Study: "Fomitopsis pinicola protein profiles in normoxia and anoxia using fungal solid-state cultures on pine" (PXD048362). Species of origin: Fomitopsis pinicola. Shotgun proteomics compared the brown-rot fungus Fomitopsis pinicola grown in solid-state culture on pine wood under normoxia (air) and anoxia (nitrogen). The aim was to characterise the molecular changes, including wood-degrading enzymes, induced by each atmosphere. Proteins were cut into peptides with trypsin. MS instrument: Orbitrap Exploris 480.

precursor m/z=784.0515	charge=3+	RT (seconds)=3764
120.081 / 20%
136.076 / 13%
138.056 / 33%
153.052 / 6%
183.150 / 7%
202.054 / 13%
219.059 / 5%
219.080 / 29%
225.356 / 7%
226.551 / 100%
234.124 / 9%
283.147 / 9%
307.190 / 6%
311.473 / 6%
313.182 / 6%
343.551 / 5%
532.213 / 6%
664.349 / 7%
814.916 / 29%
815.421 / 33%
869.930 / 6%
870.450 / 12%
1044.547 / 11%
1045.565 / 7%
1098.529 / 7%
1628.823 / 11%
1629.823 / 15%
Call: AM[+15.9949]IDFQPESTGLGSYKGTYIR
Reliability: 60%
Identified fragments: y9 = 1044.547, y15 = 1628.823, y15++ = 814.916, b2 +AM[+15.9949] = 219.080, y16-H2O++ = 869.930, y16-NH3++ = 870.450, imm. F = 120.081, imm. Y = 136.076, y15++ 13C = 815.421, y15 13C = 1629.823